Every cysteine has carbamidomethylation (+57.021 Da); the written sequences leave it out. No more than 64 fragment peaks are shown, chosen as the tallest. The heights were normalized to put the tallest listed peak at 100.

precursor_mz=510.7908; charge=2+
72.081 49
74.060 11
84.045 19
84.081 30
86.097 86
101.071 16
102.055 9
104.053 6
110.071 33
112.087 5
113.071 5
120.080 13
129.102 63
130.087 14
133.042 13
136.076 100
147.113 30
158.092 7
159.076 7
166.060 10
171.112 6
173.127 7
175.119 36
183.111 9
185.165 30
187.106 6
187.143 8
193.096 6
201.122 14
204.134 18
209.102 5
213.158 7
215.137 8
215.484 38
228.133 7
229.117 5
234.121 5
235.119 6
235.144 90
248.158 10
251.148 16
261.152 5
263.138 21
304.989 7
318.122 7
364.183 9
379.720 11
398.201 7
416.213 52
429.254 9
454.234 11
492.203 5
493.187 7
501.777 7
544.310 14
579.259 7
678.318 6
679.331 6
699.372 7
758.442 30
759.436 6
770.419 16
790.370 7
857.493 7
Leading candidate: YVTIKPN(deam)GK
Confidence: 95%
Theoretical neutral mass: 1019.5651 Da; Explained intensity: 63%; Bond coverage: 7 of 8; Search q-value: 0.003
Assigned peaks:
- 147.113: y1
- 204.134: y2
- 416.213: y4
- 544.310: y5
- 758.442: y7
- 379.720: y7²⁺
- 857.493: y8
- 429.254: y8²⁺
- 263.138: b2
- 364.183: b3
- 129.102: y1-H2O
- 130.087: y1-NH3
- 187.106: y2-NH3
- 398.201: y4-H2O
- 235.144: a2
- 501.777: p-H2O²⁺
- 173.127: int. VT-CO
- 183.111: int. VT-H2O
- 187.143: int. TI-CO
- 201.122: int. VT
- 215.137: int. TI
- 72.081: imm V
- 74.060: imm T
- 84.081: imm K-NH3
- 86.097: imm L/I
- 136.076: imm Y

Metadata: The peptides come from proteins digested with trypsin. Recorded with HCD fragmentation (instrument: Q Exactive HF-X).